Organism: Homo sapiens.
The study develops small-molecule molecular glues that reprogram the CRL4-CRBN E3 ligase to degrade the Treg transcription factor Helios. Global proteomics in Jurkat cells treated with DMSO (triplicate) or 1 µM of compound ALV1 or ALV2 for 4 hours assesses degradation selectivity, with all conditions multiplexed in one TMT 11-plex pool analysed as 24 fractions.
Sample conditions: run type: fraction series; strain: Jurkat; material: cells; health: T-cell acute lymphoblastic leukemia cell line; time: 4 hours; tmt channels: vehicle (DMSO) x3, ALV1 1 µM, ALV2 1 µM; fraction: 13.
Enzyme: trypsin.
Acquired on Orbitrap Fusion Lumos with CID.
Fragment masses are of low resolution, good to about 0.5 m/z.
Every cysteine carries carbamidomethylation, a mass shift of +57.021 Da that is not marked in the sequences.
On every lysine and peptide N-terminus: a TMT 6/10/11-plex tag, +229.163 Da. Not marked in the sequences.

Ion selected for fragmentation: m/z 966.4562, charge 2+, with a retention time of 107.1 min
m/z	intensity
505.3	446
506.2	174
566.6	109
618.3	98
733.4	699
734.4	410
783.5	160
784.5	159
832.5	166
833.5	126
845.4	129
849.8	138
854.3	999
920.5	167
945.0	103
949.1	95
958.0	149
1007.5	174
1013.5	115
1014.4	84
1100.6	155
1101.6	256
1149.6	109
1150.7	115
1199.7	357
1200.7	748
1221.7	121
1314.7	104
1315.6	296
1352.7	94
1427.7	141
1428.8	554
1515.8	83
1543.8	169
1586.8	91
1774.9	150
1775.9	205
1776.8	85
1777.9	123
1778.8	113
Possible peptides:
* CDIDVSTEAMYAATR: 0.90
Mods: only the fixed ones; Share of listed intensity explained: 37%; Source protein: Glutamyl-tRNA(Gln) amidotransferase subunit A, mitochondrial (QRSL1, Q9H0R6); Position in protein: 351-365; Observed mass: 1930.898 Da; Order not fixed by the main ion series: C1-D2, T7-E8, A9-R15
Matched peaks: 505.3: b2+ | 506.2: b2+ isotope | 618.3: b3+ | 733.4: b4+ | 734.4: b4+ isotope | 783.5: y7+ | 832.5: b5+ | 1013.5: y9+ | 1014.4: y9+ isotope | 1100.6: y10+ | 1149.6: b8+ | 1199.7: y11+ | 1314.7: y12+ | 1427.7: y13+